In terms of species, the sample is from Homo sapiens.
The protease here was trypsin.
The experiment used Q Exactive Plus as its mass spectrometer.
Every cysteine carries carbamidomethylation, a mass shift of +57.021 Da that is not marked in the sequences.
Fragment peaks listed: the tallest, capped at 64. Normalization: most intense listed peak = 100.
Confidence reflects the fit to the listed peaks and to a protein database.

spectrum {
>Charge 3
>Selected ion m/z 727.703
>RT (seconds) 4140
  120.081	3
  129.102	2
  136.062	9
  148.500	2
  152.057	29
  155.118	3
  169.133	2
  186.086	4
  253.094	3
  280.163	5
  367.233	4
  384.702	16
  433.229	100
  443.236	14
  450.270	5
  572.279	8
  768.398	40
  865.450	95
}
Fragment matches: y5 = 443.236 | y6 = 572.279 | y8 = 768.398 | y8^2 = 384.702 | y9 = 865.450 | y9^2 = 433.229 | b3-H3PO4 = 280.163 | b5-H3PO4 = 450.270 | a2 = 253.094 | internal GQ = 186.086 | internal PLGV = 367.233
Leading candidate: S(ph)LPLGVEELGQLPPVEGPGGR
Estimated confidence: strong
Mods: phosphorylation on S1 | Formula: C93H154N25O33P | Theoretical neutral mass: 2180.0878 Da | Explained intensity: 86% | Backbone bonds with an ion: 4 of 20 | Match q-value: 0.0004 | Taxon: Homo sapiens | Precursor neutral mass: 2180.087 Da